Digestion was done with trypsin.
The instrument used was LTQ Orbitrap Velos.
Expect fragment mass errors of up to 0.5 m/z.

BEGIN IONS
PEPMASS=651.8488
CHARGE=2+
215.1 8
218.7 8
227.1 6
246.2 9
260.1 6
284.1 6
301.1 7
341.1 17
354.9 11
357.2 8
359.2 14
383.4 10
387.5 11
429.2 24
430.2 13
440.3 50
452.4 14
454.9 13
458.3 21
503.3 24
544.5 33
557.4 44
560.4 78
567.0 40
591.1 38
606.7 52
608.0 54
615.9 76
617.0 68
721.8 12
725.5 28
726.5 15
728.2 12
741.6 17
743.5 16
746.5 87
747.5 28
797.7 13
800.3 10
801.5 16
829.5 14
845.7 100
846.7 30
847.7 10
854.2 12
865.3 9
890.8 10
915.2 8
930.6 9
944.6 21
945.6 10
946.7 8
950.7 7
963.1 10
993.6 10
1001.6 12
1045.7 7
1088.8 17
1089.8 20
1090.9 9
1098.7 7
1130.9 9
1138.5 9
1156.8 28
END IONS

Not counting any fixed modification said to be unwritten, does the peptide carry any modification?
No reportable modification.

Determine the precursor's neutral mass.
1301.683 Da, from (m/z − 1.00728) × 2.

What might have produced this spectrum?
DVGSVVSVGQEVK
How sure: confident
Competing matches: -

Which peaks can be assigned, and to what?
b2 (215.1) | y2 (246.2) | b4-H2O (341.1) | y3-H2O (357.2) | b4 (359.2) | b5-H2O (440.3) | b5 (458.3) | y4 (503.3) | b6 (557.4) | y5 (560.4) | b8-H2O (725.5) | b8-H2O 13C (726.5) | b8 (743.5) | y7 (746.5) | y7 13C (747.5) | y8 (845.7) | y8 13C (846.7) | y9 (944.6) | y9 13C (945.6) | y11 (1088.8) | b12 (1156.8)

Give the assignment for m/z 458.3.
The m/z 458.3 peak is b5, meaning the first 5 residues (DVGSV), charge 1+.

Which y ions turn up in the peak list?
y2, y4, y5, y7, y8, y9 and y11.